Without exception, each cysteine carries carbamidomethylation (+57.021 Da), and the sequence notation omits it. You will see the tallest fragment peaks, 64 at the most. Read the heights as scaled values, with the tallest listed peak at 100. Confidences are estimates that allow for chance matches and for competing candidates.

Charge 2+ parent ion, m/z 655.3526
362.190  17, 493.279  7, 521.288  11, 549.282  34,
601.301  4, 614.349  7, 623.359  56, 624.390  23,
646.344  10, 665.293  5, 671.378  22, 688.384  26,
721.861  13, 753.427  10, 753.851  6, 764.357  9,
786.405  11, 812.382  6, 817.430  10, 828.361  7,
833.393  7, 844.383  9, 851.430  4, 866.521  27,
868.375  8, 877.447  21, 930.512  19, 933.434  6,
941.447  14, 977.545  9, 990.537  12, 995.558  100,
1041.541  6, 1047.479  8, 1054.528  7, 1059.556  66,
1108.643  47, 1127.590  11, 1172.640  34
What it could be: {"HLELEPM(ox)IVGR": "secure"}
PTMs: oxidation on M7
Chemical formula: C57H96N16O17S
Precursor error: +3.5 ppm
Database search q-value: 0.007
Observed mass: 1308.691 Da
Annotation: 995.558 = y9-64, 1059.556 = y9, 623.359 = precursor-64^2, 1108.643 = y10-64, 1172.640 = y10, 688.384 = y6, 624.390 = y6-64, 930.512 = y8, 817.430 = y7, 753.427 = y7-64, 646.344 = precursor-18^2, 493.279 = b4, 1041.541 = y9-18

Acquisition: Organism(s): Arabidopsis thaliana. Recorded for this sample: strain: Col-0; time: 2.5 weeks growth; medium: soil, 16 hour photoperiod. The proteins underwent trypsin digestion. Data acquired on Q Exactive.